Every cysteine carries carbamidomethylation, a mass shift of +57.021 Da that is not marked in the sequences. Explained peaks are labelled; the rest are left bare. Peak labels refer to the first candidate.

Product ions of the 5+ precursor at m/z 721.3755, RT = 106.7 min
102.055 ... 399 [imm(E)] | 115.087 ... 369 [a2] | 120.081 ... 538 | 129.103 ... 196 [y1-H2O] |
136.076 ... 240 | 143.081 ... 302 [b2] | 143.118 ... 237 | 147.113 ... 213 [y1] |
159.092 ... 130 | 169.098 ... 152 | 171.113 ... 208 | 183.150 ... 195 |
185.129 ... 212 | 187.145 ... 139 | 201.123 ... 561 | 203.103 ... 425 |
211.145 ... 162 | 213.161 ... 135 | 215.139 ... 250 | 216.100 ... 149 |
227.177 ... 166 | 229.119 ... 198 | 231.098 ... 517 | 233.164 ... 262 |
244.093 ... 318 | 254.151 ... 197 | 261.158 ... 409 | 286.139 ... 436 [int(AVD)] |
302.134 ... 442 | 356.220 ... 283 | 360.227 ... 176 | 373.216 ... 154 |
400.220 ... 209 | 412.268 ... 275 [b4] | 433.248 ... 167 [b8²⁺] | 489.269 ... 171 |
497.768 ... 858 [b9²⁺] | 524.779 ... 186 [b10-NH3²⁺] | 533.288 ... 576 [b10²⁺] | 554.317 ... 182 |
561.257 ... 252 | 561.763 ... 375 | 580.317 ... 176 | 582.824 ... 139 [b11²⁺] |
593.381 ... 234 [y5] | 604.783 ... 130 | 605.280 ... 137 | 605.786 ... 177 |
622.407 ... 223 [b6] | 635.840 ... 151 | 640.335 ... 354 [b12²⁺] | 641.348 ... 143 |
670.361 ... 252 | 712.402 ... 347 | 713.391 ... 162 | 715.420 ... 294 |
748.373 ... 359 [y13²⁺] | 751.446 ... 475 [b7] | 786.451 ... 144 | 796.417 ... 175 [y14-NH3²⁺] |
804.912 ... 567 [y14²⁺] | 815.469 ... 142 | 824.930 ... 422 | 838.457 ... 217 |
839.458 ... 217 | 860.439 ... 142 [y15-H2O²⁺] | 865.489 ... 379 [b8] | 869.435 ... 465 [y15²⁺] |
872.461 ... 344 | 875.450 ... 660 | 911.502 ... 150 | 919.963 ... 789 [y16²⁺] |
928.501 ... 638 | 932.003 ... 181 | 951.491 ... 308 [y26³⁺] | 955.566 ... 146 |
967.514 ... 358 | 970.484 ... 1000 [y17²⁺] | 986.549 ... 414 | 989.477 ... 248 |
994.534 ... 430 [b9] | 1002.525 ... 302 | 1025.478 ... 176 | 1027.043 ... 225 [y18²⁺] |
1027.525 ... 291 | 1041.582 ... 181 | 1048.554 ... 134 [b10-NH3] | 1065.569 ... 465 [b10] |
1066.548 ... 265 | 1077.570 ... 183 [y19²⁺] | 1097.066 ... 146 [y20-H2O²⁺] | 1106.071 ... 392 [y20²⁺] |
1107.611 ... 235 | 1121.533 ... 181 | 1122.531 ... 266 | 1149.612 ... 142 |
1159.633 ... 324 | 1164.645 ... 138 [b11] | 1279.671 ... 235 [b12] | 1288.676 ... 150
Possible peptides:
1. AALRPLENEAVDIGTLTTEIDNEEDKTAPHIVK (prob. 0.99)
Chemical formula: C155H256N42O56
Monoisotopic mass: 3601.8475 Da
Bonds covered: 19 of 32
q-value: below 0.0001
Probable co-eluting peptide: LASQAAAVAQTFSEAGNAIVNK (3+, m/z 721.05): b2 185.129, y2 261.158, y3 360.227, b4 400.220, b8 712.402, y8 786.451, b10 911.502, y10 1002.525

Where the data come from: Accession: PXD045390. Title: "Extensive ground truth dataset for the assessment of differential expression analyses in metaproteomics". The proteins were cleaved with trypsin. Spectra from Orbitrap Exploris 480, fragmentation method HCD.